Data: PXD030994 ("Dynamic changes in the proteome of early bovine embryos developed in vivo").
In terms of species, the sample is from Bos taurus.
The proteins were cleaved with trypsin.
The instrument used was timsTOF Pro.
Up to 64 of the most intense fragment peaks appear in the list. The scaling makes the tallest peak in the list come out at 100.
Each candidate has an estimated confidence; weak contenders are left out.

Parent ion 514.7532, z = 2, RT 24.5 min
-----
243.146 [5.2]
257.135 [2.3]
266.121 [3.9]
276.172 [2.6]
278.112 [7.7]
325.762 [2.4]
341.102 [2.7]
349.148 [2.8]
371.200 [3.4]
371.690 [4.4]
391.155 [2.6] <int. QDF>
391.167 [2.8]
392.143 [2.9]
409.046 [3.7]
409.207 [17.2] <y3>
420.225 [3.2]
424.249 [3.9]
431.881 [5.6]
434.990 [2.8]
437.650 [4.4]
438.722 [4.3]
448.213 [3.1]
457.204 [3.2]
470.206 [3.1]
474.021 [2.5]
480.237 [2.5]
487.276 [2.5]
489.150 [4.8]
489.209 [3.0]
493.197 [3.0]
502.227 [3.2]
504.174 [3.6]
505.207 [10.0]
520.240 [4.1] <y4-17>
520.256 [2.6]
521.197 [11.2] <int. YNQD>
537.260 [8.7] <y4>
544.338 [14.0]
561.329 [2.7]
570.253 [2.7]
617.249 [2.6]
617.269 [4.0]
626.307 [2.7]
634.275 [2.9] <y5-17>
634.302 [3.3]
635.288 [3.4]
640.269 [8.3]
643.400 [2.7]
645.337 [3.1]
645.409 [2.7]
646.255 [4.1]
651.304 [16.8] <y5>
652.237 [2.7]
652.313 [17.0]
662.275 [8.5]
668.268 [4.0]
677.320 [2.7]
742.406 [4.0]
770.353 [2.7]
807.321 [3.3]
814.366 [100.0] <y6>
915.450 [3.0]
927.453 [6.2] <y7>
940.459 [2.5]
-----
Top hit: TIYNQDFK
Match confidence: 99%
Other possibilities: none
Modified residues: none; Chemical formula: C47H69N11O15; Calculated monoisotopic mass: 1027.4975 Da; Error: -5.5 ppm; Share of listed intensity explained: 43%; Bonds covered: 5 of 7; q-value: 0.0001; From protein: Putative helicase MOV-10 (MOV10, Q0V8H6); Organism: Bos taurus; Stretches of unproven order: D6-K8